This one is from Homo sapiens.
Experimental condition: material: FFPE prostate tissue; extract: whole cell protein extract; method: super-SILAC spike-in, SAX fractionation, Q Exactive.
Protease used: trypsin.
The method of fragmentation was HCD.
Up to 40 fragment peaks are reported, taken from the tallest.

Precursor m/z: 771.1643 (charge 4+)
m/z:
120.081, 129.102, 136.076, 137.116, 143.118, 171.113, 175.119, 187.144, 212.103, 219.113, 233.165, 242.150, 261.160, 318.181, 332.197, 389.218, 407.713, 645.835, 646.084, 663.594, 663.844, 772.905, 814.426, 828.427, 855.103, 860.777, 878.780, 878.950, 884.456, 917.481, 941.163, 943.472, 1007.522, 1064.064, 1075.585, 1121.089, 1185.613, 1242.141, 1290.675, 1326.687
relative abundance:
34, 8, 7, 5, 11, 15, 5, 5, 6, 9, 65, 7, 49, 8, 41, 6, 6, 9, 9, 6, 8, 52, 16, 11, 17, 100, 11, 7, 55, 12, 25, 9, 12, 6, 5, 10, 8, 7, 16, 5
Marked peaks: imm(F) (120.081) | imm(Y) (136.076) | internal-AV-CO (143.118) | internal-AV (171.113) | y1 (175.119) | internal-PN (212.103) | internal-FA (219.113) | a2 (233.165) | internal-AVA (242.150) | b2 (261.160) | internal-FAV (318.181) | b3 (332.197) | internal-FAVA (389.218) | y6^2 (407.713) | y6 (814.426) | y21^3 (828.427) | y22^3 (860.777) | y15^2 (878.950) | y23^3 (884.456) | y24^3 (917.481) | y25^3 (941.163) | y16^2 (943.472) | y17^2 (1007.522) | y18^2 (1064.064) | y19^2 (1121.089) | y21^2 (1242.141) | y22^2 (1290.675)
Interpretation: LFAVAPNQNLKEQ[+0.9840]GLRDIASTPHELYR (very likely, 90%)
Formula: C137H217N39O42
Explained intensity: 79%
Bond coverage: 12 of 26
Source protein: Collagen alpha-2(VI) chain (COL6A2, P12110)
Neutral mass: 3080.628 Da
Order taken from the database: L1-F2, N7-Q8, Q13-T21, P22-Y26